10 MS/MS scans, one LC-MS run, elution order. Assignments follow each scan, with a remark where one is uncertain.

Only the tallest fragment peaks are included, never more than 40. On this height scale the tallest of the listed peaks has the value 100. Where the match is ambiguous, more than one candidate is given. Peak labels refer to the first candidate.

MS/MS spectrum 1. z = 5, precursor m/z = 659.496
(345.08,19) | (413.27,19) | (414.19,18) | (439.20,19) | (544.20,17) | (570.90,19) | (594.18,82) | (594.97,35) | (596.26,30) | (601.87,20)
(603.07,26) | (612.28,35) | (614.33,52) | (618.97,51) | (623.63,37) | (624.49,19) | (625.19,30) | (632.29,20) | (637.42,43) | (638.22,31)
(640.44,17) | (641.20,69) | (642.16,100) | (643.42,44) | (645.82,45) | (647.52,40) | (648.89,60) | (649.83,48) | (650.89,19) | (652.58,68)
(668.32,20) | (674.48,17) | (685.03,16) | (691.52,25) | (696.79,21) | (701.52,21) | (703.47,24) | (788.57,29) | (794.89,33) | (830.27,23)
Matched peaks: no ion series assigned
Matches: not identified

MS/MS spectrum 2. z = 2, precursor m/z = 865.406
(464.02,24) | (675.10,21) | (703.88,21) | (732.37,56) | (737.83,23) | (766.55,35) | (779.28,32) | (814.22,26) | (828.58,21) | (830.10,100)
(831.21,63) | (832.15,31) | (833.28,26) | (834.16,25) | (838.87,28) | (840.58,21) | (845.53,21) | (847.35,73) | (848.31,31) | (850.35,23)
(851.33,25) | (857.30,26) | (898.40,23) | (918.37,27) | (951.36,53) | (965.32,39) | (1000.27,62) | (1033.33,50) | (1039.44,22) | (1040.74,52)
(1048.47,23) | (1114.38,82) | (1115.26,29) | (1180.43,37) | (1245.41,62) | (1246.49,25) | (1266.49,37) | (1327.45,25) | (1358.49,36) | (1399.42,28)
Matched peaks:
464.02	y3 +CWR
850.35	y7
951.36	y8 +T
1114.38	y9 +Y
1245.41	y10 +M
1358.49	y11 +I
779.28	b7
1266.49	b12
675.10	y5-NH3
857.30	precursor-NH3²⁺
1115.26	y9 iso1
1246.49	y10 iso1
Matches: {"KGADIMYTGTLDCWR": 0.90}

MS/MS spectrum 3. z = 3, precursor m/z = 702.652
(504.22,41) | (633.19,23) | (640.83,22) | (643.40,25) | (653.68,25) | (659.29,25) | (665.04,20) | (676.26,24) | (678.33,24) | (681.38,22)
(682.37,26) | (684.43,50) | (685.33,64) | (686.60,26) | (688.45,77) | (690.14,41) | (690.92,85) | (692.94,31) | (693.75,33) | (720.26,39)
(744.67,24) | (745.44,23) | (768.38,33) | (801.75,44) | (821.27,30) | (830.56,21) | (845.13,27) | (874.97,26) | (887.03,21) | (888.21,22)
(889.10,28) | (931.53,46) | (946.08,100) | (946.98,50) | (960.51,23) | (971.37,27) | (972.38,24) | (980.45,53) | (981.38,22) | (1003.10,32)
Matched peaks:
504.22	y4
633.19	y5 +E
720.26	y6 +S
821.27	y7 +T
676.26	b6
643.40	b11²⁺
693.75	b12²⁺ +T
801.75	b14²⁺ +SE
980.45	b17²⁺ +PFI
971.37	b17-H2O²⁺
Matches: {"EKDTMATFECETSEPFIK": 0.90}

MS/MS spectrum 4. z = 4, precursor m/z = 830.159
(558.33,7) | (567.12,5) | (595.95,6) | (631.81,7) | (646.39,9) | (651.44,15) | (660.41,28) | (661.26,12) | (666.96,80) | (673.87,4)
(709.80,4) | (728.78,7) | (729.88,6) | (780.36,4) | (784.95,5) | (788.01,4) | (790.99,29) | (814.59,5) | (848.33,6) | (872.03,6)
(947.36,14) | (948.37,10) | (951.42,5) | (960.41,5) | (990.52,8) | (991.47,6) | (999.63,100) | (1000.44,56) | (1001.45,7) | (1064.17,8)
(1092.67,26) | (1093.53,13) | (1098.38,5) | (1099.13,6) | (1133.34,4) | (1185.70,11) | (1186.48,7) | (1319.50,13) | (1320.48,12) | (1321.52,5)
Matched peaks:
872.03	y15²⁺
999.63	y18²⁺ +PGT
666.96	y18³⁺
1064.17	y19²⁺ +E
1092.67	y20²⁺ +G
1185.70	y21²⁺ +W
790.99	y21³⁺
848.33	b8
947.36	b9 +V
1133.34	b10 +W
1319.50	b12 +GE
660.41	b12²⁺
788.01	b15²⁺ +PGT
990.52	y18-H2O²⁺
651.44	b12-H2O²⁺
948.37	b9 iso1
1320.48	b12 iso1
Matches: {"VDHQTGPIVWGEPGTN(deam)GQHAFYQLIHQGTK with an M+1 precursor": 0.85, "another sequence or form": 0.15}

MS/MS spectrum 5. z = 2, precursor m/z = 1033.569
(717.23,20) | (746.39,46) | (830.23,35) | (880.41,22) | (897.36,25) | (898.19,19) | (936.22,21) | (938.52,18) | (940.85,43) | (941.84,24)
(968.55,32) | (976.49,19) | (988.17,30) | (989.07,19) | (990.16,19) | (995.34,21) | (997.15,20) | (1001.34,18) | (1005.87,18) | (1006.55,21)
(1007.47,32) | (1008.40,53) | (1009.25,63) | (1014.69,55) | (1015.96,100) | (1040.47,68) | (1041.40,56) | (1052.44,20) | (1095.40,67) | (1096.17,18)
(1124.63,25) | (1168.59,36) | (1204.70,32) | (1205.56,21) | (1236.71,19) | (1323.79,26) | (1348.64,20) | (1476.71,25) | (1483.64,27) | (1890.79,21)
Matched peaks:
717.23	y6
830.23	y7 +L
1040.47	y9 +PI
1168.59	y10 +Q
976.49	y18²⁺
897.36	b9
1348.64	b13
1476.71	b14 +Q
1890.79	b18
880.41	b9-NH3
1007.47	b10-H2O
1008.40	b10-NH3
1041.40	y9 iso1
Matches: {"IIAATIENAQPILQIDN(deam)AR with an M+1 precursor": 0.40, "another sequence or form": 0.60}

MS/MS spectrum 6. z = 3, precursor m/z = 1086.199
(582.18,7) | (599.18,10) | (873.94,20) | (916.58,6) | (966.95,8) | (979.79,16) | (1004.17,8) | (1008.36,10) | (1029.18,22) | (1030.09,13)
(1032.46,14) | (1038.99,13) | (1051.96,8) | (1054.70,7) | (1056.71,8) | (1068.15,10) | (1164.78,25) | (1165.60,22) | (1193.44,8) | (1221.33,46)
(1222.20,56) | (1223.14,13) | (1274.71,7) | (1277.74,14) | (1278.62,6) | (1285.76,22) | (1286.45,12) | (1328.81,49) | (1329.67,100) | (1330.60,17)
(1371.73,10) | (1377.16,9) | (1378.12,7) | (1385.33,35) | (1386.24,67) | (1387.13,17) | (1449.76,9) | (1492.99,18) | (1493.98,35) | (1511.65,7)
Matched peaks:
979.79	y18²⁺
1193.44	y22²⁺
1221.33	y23²⁺ +G
1285.76	y24²⁺ +Q
1328.81	y25²⁺ +S
1385.33	y26²⁺ +L
1449.76	y27²⁺ +Q
966.95	y27³⁺
1492.99	y28²⁺ +S
599.18	b6
1277.74	b25²⁺
1371.73	y12-NH3
582.18	b6-NH3
1377.16	y26-NH3²⁺ or y26-H2O²⁺
Matches: {"AAQSQLSQGDLVVAIDGVN(deam)TDTMTHLEAQNK with an M+1 precursor": 0.75, "AAQSQLSQGDLVVAIDGVNTDTMTHLEAQ(deam)NK with an M+1 precursor": 0.15, "another sequence or form": 0.10}

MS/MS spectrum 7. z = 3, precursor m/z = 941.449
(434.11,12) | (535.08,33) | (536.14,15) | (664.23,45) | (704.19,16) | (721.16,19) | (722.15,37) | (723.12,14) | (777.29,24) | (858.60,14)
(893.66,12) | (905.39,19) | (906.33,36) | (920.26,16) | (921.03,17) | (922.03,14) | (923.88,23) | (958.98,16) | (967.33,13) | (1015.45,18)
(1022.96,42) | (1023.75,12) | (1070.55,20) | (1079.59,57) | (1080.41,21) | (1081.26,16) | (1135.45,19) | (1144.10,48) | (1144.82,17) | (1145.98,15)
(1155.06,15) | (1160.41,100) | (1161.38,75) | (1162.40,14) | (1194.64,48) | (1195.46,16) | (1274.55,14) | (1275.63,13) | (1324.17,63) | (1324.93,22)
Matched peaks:
906.33	y7
1155.06	y19²⁺
923.88	b16²⁺
958.98	b17²⁺ +A
1022.96	b18²⁺ +Q
1079.59	b19²⁺ +L
1144.10	b20²⁺ +E
1194.64	b21²⁺ +T
1274.55	b22²⁺ +C(cam)
1324.17	b23²⁺ +V
1070.55	b19-H2O²⁺
Matches: {"SSILLDVKPWDDETDMAQLETC(cam)VR(cit)": 0.25, "SSILLDVKPWDDETDMAQLETC(cam)VR with an M+1 precursor": 0.15, "another sequence or form": 0.60}

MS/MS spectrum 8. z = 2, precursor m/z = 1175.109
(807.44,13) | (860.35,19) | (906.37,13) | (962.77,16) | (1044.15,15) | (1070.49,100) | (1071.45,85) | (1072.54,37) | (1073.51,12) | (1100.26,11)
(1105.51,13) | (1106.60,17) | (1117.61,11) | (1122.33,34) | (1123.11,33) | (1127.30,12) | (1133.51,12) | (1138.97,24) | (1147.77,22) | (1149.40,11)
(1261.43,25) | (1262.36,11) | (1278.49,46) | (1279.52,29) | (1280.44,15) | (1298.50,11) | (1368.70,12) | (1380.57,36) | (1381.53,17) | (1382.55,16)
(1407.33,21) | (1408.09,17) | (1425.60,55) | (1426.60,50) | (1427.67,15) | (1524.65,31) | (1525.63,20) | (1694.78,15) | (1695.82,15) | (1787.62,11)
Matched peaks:
860.35	y9
1070.49	y11 +PL
1368.70	y14 +AQV
1425.60	y15 +G
1524.65	y16 +V
1694.78	y18 +GI
962.77	y21²⁺ +GGN(deam)
1044.15	y22²⁺ +Y
1117.61	y23²⁺ +F
1278.49	b13
906.37	b9-NH3
1261.43	b13-NH3
1071.45	y11 iso1
1262.36	b13-NH3 iso1
1279.52	b13 iso1
1426.60	y15 iso1
1525.63	y16 iso1
1695.82	y18 iso1
Matches: {"NFYGGN(deam)GIVGAQVPLGAGIALAC(cam)K with an M+1 precursor": 0.90}

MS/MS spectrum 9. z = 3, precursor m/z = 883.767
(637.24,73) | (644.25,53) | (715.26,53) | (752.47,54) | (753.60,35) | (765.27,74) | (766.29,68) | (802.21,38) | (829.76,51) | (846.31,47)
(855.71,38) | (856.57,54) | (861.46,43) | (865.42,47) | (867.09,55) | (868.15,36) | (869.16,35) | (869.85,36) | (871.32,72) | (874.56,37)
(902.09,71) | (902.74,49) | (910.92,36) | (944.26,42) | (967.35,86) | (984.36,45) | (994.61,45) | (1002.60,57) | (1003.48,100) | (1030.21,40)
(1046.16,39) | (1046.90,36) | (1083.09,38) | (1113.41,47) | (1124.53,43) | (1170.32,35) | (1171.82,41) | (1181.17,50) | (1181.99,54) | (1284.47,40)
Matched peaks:
644.25	y6
715.26	y7 +A
846.31	y8 +M
861.46	y16²⁺
910.92	y17²⁺ +V
1083.09	y21²⁺
752.47	b15²⁺
802.21	b16²⁺ +V
902.09	b18²⁺ +EA
967.35	b19²⁺ +M
1124.53	b23²⁺
1181.17	b24²⁺ +I
Matches: {"LALADAGDTVEDANFVEAMADAGILR with an M+1 precursor": 0.90}

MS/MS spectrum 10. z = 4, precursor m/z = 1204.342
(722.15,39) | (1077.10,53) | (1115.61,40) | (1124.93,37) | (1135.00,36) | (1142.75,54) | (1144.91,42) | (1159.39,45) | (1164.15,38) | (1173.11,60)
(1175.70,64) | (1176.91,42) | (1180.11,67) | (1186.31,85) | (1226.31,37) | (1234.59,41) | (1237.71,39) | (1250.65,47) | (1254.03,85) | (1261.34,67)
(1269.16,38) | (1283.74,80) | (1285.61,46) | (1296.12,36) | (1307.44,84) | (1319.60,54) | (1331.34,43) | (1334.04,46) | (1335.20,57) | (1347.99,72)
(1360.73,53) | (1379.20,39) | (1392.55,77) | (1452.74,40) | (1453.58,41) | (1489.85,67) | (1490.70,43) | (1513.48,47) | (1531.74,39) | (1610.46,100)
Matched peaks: no ion series assigned
Matches: not identified

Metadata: The digesting enzyme was trypsin. Fragmentation used: CID. Fragment m/z values are accurate only to about 0.5.